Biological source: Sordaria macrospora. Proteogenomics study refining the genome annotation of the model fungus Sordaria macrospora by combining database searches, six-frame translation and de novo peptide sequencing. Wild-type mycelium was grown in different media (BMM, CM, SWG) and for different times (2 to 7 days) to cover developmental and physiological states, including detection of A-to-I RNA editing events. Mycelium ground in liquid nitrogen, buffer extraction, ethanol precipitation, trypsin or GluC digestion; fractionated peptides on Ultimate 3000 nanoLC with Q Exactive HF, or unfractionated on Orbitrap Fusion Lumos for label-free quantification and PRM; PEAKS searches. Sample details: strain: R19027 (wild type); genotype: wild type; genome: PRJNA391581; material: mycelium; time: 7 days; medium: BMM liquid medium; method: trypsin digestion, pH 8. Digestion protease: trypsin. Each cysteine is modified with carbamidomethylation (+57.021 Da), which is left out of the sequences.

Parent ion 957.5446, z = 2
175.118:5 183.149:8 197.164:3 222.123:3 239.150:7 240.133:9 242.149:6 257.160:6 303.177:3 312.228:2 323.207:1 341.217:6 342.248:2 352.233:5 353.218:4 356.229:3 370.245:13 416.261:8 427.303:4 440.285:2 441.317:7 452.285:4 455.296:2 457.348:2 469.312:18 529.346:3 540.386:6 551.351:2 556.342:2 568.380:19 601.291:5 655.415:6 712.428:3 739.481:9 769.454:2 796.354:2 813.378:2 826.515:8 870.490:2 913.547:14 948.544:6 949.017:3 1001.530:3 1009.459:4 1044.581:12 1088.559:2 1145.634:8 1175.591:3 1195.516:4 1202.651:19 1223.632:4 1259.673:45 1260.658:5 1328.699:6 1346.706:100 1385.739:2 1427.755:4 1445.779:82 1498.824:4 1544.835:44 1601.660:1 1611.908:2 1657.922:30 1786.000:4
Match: KQIVVSGGTMSSPLILQR
Reliability: 99%
Modified residues: none
Theoretical neutral mass: 1913.0768 Da
Share of listed intensity explained: 91%
Bonds covered: 16 of 17
Neutral mass: 1913.075 Da
Order not shown by the fragments: P13-L14
Explained peaks: {"y(1)": 175.118, "y(2)": 303.177, "y(3)": 416.261, "y(4)": 529.346, "y(6)": 739.481, "y(7)": 826.515, "y(8)": 913.547, "y(9)": 1044.581, "y(10)": 1145.634, "y(11)": 1202.651, "y(12)": 1259.673, "y(13)": 1346.706, "y(14)": 1445.779, "y(15)": 1544.835, "y(16)": 1657.922, "y(17)": 1786.000, "b(2)": 257.160, "b(3)": 370.245, "b(4)": 469.312, "b(5)": 568.380, "b(6)": 655.415, "b(7)": 712.428, "b(8)": 769.454, "b(9)": 870.490, "b(10)": 1001.530, "b(11)": 1088.559, "b(12)": 1175.591, "b(14)": 1385.739, "b(15)": 1498.824, "b(16)": 1611.908, "y(13)-H2O": 1328.699, "y(14)-H2O": 1427.755, "b(2)-H2O": 239.150, "b(2)-NH3": 240.133, "b(3)-H2O": 352.233, "b(3)-NH3": 353.218, "b(4)-NH3": 452.285, "b(5)-NH3": 551.351, "a(3)": 342.248, "a(4)": 441.317, "a(5)": 540.386, "precursor-H2O²⁺": 948.544, "precursor-NH3²⁺": 949.017, "int QI": 242.149, "int IVV": 312.228, "int QIV": 341.217, "int QIVV": 440.285}